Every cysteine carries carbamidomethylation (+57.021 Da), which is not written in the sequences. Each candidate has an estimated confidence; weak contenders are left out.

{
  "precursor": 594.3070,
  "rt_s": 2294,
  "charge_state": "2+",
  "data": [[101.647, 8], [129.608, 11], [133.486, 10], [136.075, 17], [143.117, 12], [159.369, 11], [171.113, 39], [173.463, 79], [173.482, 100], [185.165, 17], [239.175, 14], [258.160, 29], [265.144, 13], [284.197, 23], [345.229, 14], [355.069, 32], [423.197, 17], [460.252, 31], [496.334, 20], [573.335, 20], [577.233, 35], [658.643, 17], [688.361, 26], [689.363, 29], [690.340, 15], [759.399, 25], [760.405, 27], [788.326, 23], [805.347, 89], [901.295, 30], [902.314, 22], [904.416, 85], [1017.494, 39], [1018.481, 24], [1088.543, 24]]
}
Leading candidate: VAIVDIGHSNY
Estimated probability: 0.99
PTMs: none | Formula: C53H82N14O17 | Calculated monoisotopic mass: 1186.5982 Da | Precursor mass error: +1.0 ppm | Intensity explained: 39% | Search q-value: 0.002 | Source protein: Heat shock protein Pss1 (pss1, B6K708) | Position in protein: 201-211 | Organism: Schizosaccharomyces japonicus | Observed mass: 1186.599 Da | Specificity: one end was not made by the enzyme
Matched peaks: 577.233 is y5; 805.347 is y7 +DI; 904.416 is y8 +V; 1017.494 is y9 +I; 1088.543 is y10 +A; 171.113 is b2 +VA; 284.197 is b3 +I; 788.326 is y7-NH3; 143.117 is a2; 423.197 is int DIGH; 136.075 is Y immonium

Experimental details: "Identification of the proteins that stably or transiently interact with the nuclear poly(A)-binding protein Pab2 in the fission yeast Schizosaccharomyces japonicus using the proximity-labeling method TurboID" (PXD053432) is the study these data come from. The sample material stems from Schizosaccharomyces japonicus. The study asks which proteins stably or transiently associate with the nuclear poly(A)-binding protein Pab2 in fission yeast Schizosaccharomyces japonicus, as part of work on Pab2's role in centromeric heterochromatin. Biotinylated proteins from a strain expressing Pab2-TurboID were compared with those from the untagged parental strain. Conditions of this sample: material: vegetative cells; genotype: parental strain (untagged); treatment: no bait (parental control); extract: streptavidin enrichment of biotinylated proteins. Protease used: trypsin. Instrument: Orbitrap Fusion, HCD.